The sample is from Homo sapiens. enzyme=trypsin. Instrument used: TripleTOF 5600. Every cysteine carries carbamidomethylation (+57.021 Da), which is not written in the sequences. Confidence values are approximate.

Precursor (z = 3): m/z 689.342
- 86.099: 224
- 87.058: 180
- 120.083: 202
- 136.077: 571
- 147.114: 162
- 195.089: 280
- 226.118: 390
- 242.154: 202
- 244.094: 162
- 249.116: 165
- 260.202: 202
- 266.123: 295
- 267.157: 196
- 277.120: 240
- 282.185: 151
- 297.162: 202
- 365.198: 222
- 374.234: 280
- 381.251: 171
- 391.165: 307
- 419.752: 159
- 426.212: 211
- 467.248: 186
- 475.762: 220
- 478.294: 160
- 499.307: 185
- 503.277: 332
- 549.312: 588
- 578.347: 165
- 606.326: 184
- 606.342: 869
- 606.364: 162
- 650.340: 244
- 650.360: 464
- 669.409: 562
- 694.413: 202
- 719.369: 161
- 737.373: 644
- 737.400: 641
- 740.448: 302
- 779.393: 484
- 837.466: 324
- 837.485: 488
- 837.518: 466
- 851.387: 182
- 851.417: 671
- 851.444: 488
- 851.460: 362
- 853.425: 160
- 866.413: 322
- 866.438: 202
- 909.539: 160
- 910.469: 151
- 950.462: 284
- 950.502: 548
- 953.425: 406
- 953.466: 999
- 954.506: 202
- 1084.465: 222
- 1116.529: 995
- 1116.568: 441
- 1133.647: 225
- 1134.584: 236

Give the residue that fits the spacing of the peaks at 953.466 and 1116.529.
Delta = 163.063; match: tyrosine (Y) (residue mass 163.063).

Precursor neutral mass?
Result 2065.004 Da; calc: (m/z − 1.00728) × 3.

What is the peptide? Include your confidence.
GHAVLAGMNVYSSEFENIK, 99%

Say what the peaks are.
86.099 -> imm. L/I, 120.083 -> imm. F, 136.077 -> imm. Y, 147.114 -> y1, 195.089 -> b2, 244.094 -> int(EN), 266.123 -> b3, 277.120 -> int(EF), 365.198 -> b4, 374.234 -> y3, 426.212 -> b9++, 503.277 -> y4, 549.312 -> b6, 606.342 -> b7, 650.360 -> y5, 719.369 -> b8-H2O, 737.373 -> b8, 779.393 -> y6, 851.417 -> b9, 866.413 -> y7, 950.502 -> b10, 953.466 -> y8, 1116.529 -> y9